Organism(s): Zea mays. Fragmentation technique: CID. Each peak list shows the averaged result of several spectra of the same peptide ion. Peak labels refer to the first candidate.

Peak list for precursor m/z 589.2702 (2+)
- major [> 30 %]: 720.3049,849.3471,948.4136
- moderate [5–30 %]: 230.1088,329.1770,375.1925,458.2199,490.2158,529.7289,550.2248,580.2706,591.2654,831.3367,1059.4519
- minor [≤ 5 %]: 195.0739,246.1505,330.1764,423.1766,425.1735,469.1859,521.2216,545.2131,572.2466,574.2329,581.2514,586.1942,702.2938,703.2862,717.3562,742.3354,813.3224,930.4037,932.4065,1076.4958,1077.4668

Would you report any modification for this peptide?
No, none.

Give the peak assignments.
y2 246.15
y3 375.19
y4 490.22
y5 591.27
y6 720.30
y7 849.35
y7++ 425.17
y8 948.41
y9 1076.50
b2 230.11
b3 329.18
b4 458.22
y5-NH3 574.23
y6-H2O 702.29
y6-NH3 703.29
y7-H2O 831.34
y8-H2O 930.40
y9-NH3 1059.45
y9-H2O++ 529.73
parent-H2O++ 580.27
b3 M+1 330.18

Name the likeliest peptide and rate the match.
TQVEETDEAR, 99%

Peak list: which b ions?
b2, b3 and b4.

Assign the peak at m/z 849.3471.
The ion observed at m/z 849.3471 is y7. It represents the last 7 residues (EETDEAR), charge 1+.